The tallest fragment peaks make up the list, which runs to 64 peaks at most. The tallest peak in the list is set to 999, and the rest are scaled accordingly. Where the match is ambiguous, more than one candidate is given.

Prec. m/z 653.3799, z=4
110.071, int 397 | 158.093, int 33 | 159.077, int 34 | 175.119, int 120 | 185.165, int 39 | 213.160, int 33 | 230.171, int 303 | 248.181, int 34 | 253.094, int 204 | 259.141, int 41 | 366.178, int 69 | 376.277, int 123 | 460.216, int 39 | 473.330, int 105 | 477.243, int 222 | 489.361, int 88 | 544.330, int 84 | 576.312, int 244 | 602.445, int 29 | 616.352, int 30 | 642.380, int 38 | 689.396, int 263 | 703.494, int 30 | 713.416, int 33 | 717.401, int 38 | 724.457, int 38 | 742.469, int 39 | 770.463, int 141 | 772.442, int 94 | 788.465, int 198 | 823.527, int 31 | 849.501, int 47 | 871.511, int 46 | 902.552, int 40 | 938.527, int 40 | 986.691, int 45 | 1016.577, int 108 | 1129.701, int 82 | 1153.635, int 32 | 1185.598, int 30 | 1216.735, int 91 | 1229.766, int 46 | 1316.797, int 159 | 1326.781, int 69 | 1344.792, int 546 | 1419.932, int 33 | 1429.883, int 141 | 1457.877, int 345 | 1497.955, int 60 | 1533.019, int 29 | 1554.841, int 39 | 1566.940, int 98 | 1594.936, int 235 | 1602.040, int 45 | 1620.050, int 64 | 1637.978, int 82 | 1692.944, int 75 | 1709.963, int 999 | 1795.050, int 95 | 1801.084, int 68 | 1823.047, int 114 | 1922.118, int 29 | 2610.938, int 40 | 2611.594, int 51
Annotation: y1 +R 175.119, y5 477.243, y6 +V 576.312, y7 +L 689.396, y8 +V 788.465, y10 +DI 1016.577, y11 +H 1153.635, b3 +DAK[TMT6plex] 544.330, b5 +LD 772.442, b6 +K[TMT6plex] 1129.701, b7 +S 1216.735, b8 +Q 1344.792, b9 +I 1457.877, b10 +H 1594.936, b11 +D 1709.963, b12 +I 1823.047, b13 +V 1922.118, y1-17 158.093, y2-17 259.141, y5-17 460.216, b8-18 1326.781, b11-17 1692.944, a2 159.077, a8 1316.797, a9 1429.883, a10 1566.940, a12 1795.050, int(IV-28) 185.165, int(IV) 213.160, int(HD) 253.094, int(IHD) 366.178, Imm-H 110.071, tag ion 230.171
Best hit: DAK[TMT6plex]LDK[TMT6plex]SQIHDIVLVGGSTR
Estimated confidence: almost certain, 99%
Modifications: a TMT 6/10/11-plex tag on K3 and a TMT 6/10/11-plex tag on K6
Formula: C108[13C]8H198N30[15N]2O35
Theoretical neutral mass: 2609.4906 Da
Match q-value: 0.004

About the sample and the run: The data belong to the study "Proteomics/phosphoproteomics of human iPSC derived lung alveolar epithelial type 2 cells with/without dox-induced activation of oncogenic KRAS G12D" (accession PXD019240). The analysed material came from Homo sapiens. Sample conditions: strain: iPSC line with NKX2-1 GFP and SFTPC tdTomato reporters; material: iPSC-derived alveolar epithelial type 2 cells; genotype: doxycycline-inducible KRAS G12D in AAVS1; extract: whole proteome; tmt mix: doxycycline vs vehicle. Proteins were proteolysed with trypsin. The instrument in this experiment was Q Exactive HF-X. Charge deconvolution was applied to those fragments whose charge was readable.